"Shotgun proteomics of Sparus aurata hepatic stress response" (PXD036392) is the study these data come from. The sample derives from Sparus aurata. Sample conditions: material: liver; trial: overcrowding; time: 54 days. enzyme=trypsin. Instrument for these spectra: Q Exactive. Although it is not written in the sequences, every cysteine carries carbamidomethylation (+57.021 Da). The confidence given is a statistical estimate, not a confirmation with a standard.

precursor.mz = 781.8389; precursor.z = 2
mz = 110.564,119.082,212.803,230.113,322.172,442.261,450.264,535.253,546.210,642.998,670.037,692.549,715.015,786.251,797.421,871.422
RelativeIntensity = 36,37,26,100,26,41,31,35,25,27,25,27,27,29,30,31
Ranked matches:
- TQLEYDYDGPSM(ox)K (prob. 0.60)
- none of these (prob. 0.40)
Measured neutral mass: 1561.663 Da
Ions assigned:
230.113  b(2)
535.253  y(5)